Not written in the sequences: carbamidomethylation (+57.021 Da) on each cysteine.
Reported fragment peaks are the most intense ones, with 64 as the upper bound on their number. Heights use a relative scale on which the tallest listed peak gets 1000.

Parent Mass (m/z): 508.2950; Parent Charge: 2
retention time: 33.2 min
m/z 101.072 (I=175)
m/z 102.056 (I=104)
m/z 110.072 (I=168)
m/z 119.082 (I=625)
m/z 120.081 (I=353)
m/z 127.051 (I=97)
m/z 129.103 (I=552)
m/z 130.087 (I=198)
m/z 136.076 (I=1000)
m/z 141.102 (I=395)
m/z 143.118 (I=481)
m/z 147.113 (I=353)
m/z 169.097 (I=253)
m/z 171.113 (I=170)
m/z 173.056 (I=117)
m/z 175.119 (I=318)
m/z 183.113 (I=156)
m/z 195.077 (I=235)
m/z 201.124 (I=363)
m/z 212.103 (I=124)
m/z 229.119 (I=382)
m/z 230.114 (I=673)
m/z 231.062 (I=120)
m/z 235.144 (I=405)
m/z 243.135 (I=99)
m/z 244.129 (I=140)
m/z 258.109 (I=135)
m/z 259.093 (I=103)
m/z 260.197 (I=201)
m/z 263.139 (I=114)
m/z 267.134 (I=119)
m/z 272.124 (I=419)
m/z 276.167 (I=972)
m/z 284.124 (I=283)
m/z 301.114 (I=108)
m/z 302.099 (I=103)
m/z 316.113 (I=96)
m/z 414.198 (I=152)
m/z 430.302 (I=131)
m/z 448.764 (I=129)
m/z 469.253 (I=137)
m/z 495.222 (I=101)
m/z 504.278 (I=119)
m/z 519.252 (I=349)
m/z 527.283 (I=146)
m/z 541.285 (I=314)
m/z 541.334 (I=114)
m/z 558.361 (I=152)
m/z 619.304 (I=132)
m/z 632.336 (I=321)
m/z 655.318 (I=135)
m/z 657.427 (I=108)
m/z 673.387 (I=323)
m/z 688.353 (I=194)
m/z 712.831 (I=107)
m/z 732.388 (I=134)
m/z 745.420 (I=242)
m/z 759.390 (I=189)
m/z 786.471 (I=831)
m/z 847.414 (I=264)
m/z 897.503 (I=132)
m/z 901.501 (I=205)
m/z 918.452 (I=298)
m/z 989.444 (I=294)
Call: TQLDQGLLK
Conf.: almost certain
Alternative assignments: none
Mods: none | Formula: C44H78N12O15 | Theoretical neutral mass: 1014.5710 Da | Precursor error: +4.4 ppm | Explained intensity: 26% | Bonds covered: 6 of 8 | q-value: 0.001 | Protein match: Hemicentin-1-like (LOC116305919, A0A6P8IWL0) | Location: 905-913 | Observed mass: 1014.575 Da
Fragment annotation:
147.113	y1
260.197	y2
430.302	y4
558.361	y5
673.387	y6
786.471	y7
230.114	b2
129.103	y1-H2O
130.087	y1-NH3
541.334	y5-NH3
897.503	y8-NH3
448.764	y8-H2O(2+)
212.103	b2-H2O
301.114	int. DQG
414.198	int. LDQG
101.072	imm. Q

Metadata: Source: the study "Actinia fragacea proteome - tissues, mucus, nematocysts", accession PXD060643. Organism(s): Actinia fragacea. Experimental condition: extract: SDT buffer protein extract, trypsin digest. Digested with trypsin. Spectra were recorded on Q Exactive HF using HCD fragmentation.